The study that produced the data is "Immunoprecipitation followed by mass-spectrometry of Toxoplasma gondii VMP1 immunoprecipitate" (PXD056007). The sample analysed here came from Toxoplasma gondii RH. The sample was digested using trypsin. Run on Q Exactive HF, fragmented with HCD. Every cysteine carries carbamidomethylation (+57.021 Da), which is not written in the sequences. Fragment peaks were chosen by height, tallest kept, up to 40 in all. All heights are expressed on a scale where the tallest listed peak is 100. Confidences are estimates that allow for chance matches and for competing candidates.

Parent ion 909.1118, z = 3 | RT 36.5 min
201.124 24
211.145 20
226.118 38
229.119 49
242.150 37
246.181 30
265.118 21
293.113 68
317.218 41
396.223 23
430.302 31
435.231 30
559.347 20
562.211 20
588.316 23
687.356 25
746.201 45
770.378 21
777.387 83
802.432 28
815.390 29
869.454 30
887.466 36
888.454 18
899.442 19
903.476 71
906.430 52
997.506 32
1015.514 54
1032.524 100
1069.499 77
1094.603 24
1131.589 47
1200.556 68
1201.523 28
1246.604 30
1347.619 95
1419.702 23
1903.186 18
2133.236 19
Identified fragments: [(246.181, "y2"), (317.218, "y3"), (430.302, "y4"), (559.347, "y5"), (802.432, "y7"), (903.476, "y8"), (1032.524, "y9"), (1131.589, "y10"), (1246.604, "y11"), (226.118, "b3"), (396.223, "b5"), (815.390, "b10"), (1015.514, "b12"), (997.506, "b12-H2O")]
Assignment: GAPLGSGGFATVYEATDVETNEELAVK - 0.99
Modifications: none
Molecular formula: C119H185N29O44
Error: +0.2 ppm
Cleavages seen: 13 of 26
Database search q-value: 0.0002
Protein: Serine/threonine-protein kinase ROP18 (ROP18, Q2PAY2)
Organism: Toxoplasma gondii
Order taken from the database: G1-P3, L4-G5, S6-A10, T11-V12, Y13-T16, N21-E22, V26-K27